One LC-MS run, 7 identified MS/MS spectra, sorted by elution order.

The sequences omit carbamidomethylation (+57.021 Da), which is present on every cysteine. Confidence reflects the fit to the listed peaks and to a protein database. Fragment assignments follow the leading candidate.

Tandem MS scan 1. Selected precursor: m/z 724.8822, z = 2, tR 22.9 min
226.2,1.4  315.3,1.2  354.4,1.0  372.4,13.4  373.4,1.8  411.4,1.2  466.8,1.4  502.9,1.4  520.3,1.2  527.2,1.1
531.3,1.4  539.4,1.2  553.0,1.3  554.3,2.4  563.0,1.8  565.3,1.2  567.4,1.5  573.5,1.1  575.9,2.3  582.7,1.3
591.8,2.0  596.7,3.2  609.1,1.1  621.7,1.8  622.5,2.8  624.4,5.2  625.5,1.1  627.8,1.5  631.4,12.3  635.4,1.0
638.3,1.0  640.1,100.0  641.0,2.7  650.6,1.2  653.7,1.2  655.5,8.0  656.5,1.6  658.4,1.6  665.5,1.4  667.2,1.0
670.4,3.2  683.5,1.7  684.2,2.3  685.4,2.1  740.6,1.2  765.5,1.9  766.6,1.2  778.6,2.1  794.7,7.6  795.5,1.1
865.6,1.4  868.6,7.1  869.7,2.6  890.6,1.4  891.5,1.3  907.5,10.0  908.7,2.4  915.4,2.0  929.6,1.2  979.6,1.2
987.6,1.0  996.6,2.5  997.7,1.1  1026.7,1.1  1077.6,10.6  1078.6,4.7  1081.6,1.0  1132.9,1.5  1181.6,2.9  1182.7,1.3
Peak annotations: 372.4 y4 | 655.5 y7 | 868.6 y9 | 996.6 y10 | 1181.6 y12 | 640.1 y13++ | 1077.6 b11 | 373.4 y4 13C | 656.5 y7 13C | 869.7 y9 13C | 997.7 y10 13C | 1078.6 b11 13C | 1182.7 y12 13C
Proposed peptide: GLPGQQGRPGEPGAK (99%)
PTMs: none | Theoretical neutral mass: 1447.7532 Da | Matched intensity: 57% | Taxon: Drosophila melanogaster

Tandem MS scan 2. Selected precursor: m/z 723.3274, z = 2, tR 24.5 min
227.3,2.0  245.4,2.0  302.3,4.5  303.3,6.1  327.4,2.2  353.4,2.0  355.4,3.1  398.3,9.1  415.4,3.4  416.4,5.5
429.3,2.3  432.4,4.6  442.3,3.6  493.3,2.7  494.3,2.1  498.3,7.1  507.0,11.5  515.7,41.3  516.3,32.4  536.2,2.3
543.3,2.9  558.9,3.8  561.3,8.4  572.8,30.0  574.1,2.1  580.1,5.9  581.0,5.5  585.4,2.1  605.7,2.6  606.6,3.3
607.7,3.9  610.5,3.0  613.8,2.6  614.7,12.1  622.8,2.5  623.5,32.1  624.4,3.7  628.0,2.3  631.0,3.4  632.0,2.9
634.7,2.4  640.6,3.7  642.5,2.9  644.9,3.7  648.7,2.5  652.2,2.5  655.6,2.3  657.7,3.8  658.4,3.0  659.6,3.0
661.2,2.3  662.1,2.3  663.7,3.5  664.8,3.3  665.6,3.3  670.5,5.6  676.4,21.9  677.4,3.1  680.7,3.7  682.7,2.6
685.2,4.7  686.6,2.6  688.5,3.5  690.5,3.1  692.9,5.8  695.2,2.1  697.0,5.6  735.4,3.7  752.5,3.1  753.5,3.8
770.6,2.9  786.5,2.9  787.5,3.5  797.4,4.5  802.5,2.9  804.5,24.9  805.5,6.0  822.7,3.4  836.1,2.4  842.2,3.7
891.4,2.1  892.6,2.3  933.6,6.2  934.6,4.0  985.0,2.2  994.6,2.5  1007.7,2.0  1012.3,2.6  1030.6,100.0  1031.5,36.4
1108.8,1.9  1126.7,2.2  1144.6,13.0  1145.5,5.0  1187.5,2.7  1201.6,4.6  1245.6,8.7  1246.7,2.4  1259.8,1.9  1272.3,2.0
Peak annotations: 303.3 y2 | 432.4 y3 | 561.3 y4 | 676.4 y5 | 804.5 y6 | 1030.6 y8 | 515.7 y8++ | 1144.6 y9 | 572.8 y9++ | 1245.6 y10 | 623.5 y10++ | 302.3 b3 | 416.4 b4 | 642.5 b6 | 770.6 b7 | 658.4 y5-H2O | 786.5 y6-H2O | 507.0 y8-H2O++ | 398.3 b4-H2O | 752.5 b7-H2O | 753.5 b7-NH3 | 677.4 y5 13C | 805.5 y6 13C | 1031.5 y8 13C | 1145.5 y9 13C | 1246.7 y10 13C
Proposed peptide: SITNPEQDEEQR (99%)
PTMs: none | Theoretical neutral mass: 1444.6430 Da | Matched intensity: 59% | Taxon: Drosophila melanogaster

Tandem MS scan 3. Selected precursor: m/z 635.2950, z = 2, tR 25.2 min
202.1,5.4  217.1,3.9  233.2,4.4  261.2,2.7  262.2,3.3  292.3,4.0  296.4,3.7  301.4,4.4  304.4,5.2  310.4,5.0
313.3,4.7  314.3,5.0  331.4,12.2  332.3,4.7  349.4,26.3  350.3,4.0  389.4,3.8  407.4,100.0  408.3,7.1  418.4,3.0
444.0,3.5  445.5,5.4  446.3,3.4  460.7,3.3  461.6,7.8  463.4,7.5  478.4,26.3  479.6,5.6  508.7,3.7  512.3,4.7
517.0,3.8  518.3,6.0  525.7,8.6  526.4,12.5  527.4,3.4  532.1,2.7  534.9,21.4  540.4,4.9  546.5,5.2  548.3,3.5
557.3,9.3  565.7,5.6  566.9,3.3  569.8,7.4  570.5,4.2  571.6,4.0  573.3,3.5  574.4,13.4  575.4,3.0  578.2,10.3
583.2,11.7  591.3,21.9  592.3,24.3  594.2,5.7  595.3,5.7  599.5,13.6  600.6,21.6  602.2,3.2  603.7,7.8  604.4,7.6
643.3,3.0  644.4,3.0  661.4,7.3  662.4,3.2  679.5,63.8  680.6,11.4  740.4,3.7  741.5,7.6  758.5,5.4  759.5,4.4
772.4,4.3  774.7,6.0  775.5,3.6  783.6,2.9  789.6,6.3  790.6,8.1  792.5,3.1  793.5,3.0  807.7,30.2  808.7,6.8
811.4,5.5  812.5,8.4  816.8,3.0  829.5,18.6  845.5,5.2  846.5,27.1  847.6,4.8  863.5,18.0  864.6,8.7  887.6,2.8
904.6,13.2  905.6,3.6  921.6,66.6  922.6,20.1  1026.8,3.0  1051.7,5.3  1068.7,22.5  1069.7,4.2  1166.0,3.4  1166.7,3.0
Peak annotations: 310.4 y2 | 407.4 y3 | 478.4 y4 | 592.3 y5 | 679.5 y6 | 807.7 y7 | 921.6 y8 | 1068.7 y9 | 534.9 y9++ | 202.1 b2 | 349.4 b3 | 463.4 b4 | 591.3 b5 | 792.5 b7 | 863.5 b8 | 292.3 y2-H2O | 389.4 y3-H2O | 789.6 y7-H2O | 790.6 y7-NH3 | 904.6 y8-NH3 | 445.5 b4-H2O | 573.3 b5-H2O | 845.5 b8-H2O | 846.5 b8-NH3 | 331.4 b3-H2O or y6-H2O++ | 574.4 b5-NH3 or y5-H2O | 350.3 b3 13C | 408.3 y3 13C | 479.6 y4 13C | 680.6 y6 13C | 808.7 y7 13C | 847.6 b8-NH3 13C | 864.6 b8 13C | 905.6 y8-NH3 13C | 922.6 y8 13C | 1069.7 y9 13C
Proposed peptide: NSFNQSNAPYK (99%)
PTMs: none | Theoretical neutral mass: 1268.5786 Da | Matched intensity: 64%

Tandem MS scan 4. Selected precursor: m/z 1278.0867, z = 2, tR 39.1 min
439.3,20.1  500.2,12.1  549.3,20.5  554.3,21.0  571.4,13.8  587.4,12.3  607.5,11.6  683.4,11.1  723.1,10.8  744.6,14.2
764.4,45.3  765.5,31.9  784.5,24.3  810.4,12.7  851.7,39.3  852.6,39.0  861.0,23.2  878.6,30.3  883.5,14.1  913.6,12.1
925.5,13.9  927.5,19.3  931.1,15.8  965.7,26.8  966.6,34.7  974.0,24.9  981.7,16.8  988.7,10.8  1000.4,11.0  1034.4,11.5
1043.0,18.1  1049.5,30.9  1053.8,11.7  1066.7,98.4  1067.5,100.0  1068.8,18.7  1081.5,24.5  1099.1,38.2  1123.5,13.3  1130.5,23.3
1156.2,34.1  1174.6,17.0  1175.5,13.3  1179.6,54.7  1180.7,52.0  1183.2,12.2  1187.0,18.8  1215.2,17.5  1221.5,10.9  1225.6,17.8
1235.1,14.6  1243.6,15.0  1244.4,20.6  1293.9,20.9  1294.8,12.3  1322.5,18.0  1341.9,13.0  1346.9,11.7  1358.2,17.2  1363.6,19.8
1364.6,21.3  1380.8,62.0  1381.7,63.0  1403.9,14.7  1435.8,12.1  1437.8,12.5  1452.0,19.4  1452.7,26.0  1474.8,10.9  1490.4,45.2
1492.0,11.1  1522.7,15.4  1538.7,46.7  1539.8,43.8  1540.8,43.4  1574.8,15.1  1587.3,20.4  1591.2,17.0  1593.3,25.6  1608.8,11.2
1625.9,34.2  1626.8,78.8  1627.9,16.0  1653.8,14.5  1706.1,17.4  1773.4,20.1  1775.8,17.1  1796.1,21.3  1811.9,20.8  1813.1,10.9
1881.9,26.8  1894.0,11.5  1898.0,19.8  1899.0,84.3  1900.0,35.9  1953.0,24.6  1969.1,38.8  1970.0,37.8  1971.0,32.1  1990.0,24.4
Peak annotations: 549.3 y4 | 764.4 y6 | 851.7 y7 | 965.7 y8 | 1066.7 y9 | 1179.6 y10 | 1293.9 y11 | 1380.8 y12 | 1538.7 y14 | 1625.9 y15 | 1898.0 y18 | 1969.1 y19 | 587.4 b6 | 1049.5 y9-NH3 | 1608.8 y15-NH3 | 784.5 b9-H2O | 913.6 b10-NH3 | 1990.0 b21-NH3 | 1294.8 y11 13C | 1381.7 y12 13C | 1539.8 y14 13C | 1970.0 y19 13C
Proposed peptide: SSANNLASGQSSASNLTNSTNSTWR (99%)
PTMs: none | Theoretical neutral mass: 2554.1644 Da | Matched intensity: 31% | Taxon: Drosophila melanogaster

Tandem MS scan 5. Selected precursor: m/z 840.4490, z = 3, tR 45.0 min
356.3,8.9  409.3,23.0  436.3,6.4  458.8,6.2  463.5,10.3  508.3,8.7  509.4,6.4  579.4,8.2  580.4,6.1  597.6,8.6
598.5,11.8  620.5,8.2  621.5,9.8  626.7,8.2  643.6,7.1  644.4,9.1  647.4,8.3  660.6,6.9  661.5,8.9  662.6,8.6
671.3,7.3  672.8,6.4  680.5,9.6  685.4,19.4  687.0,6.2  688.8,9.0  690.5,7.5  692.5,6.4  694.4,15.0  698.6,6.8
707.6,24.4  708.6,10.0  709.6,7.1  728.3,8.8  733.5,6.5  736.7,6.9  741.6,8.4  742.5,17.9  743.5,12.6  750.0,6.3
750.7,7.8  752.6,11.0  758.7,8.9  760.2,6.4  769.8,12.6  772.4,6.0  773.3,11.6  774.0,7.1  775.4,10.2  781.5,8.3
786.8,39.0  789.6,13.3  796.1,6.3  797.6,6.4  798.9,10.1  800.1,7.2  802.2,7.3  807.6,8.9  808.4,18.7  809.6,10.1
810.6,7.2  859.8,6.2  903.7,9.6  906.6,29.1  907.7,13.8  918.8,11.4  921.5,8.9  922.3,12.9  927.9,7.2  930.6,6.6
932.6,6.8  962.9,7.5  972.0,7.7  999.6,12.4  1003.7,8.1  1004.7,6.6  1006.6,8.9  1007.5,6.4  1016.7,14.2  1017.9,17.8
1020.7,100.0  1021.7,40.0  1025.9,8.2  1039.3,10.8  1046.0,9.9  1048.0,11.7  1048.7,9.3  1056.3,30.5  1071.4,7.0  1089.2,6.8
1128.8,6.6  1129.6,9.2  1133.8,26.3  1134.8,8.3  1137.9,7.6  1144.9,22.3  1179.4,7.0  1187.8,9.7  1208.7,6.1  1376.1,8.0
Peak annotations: 409.3 y3 | 508.3 y4 | 579.4 y5 | 707.6 y6 | 906.6 y8 | 1020.7 y9 | 1133.8 y10 | 688.8 y12++ | 752.6 y13++ | 661.5 b5 | 789.6 b6 | 903.7 b7 | 1016.7 b8 | 750.7 b12++ | 807.6 b13++ | 1006.6 b17++ | 1056.3 b18++ | 1137.9 b19++ | 690.5 y6-NH3 | 1003.7 y9-NH3 | 644.4 b5-NH3 | 741.6 b12-H2O++ | 708.6 y6 13C | 907.7 y8 13C | 1004.7 y9-NH3 13C | 1021.7 y9 13C | 1134.8 y10 13C
Proposed peptide: YKQQIQNLQNQINAQQAVYVK (99%)
PTMs: none | Theoretical neutral mass: 2518.3292 Da | Matched intensity: 40% | Taxon: Drosophila melanogaster

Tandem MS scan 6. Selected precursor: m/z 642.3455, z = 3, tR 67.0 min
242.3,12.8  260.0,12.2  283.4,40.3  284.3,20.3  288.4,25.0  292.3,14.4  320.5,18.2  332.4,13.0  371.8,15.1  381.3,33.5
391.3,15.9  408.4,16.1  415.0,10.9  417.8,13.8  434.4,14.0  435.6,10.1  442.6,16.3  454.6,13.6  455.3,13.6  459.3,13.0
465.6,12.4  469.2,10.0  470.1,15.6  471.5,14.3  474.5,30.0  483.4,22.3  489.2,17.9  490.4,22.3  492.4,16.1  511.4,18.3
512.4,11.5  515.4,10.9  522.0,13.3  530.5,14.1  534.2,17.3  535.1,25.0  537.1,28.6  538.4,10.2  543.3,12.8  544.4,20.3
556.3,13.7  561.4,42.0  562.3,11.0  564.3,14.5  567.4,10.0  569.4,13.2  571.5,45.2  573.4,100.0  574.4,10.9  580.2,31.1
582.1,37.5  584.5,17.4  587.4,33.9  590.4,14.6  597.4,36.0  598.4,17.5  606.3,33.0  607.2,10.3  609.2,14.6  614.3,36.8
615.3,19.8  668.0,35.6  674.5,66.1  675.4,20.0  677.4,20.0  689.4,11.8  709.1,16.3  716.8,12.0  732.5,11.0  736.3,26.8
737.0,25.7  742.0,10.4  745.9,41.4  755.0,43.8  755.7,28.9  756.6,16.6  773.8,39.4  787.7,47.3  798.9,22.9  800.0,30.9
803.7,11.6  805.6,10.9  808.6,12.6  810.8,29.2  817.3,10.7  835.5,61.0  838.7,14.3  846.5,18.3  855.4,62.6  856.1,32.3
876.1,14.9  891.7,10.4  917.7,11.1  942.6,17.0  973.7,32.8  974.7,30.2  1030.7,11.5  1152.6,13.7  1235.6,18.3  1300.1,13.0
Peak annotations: 474.5 y4 | 573.4 y5 | 773.8 y7 | 492.4 y9++ | 755.0 y14++ | 942.6 b9 | 1152.6 b11 | 876.1 b17++ | 668.0 b13-H2O++ | 288.4 y2 or b3 | 574.4 y5 13C
Proposed peptide: EASEPIEEGPLTVVSVLR (90%)
PTMs: none | Theoretical neutral mass: 1924.0153 Da | Matched intensity: 16% | Taxon: Drosophila melanogaster

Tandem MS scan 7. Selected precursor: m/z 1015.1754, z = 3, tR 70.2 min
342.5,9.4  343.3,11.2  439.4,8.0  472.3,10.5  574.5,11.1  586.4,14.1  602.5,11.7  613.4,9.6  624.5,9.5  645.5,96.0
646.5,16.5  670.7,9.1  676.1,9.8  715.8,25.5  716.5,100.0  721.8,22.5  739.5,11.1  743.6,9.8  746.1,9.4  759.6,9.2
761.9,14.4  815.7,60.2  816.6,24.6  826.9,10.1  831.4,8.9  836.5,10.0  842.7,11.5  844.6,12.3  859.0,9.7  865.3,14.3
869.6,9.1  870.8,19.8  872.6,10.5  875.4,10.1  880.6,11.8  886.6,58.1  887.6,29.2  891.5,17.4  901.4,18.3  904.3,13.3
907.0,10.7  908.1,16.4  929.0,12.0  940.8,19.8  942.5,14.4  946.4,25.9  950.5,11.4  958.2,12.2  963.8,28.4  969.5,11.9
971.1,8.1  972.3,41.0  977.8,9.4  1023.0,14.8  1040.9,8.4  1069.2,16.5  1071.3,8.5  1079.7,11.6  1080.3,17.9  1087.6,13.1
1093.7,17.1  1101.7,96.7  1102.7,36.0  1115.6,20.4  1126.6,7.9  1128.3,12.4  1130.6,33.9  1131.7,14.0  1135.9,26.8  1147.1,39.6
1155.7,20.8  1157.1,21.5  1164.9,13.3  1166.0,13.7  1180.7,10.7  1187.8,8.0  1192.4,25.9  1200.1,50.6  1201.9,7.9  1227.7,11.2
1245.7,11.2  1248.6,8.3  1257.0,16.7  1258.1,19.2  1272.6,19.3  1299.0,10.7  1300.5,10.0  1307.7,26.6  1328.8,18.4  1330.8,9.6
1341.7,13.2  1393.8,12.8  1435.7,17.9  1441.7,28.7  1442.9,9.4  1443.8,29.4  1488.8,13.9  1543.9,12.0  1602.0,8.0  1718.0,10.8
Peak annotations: 645.5 y5 | 716.5 y6 | 815.7 y7 | 886.6 y8 | 1101.7 y10 | 1328.8 y12 | 1442.9 y13 | 1135.9 y20++ | 1130.6 b11 | 1227.7 b12 | 1341.7 b13 | 1488.8 b14 | 1602.0 b15 | 972.3 b18++ | 1164.9 b22++ | 1200.1 b23++ | 1126.6 y20-H2O++ | 869.6 y8-NH3 or b9-H2O | 646.5 y5 13C | 816.6 y7 13C | 1102.7 y10 13C | 1131.7 b11 13C
Proposed peptide: GDESLSNALKDPNFINNLSQAVANVQER (99%)
PTMs: none | Theoretical neutral mass: 3042.5007 Da | Matched intensity: 40%

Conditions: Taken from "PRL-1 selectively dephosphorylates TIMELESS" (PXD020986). Species sampled: Drosophila melanogaster. tagged TIM or PER with kinases, plus PRL-1 or PRL-1 dsRNA. Sample details: strain: S2; material: cells, immunoprecipitated gel band. Cleaved with trypsin. Spectra were acquired by CID fragmentation; the instrument was LTQ Orbitrap Elite. Fragment tolerance: 0.5 m/z.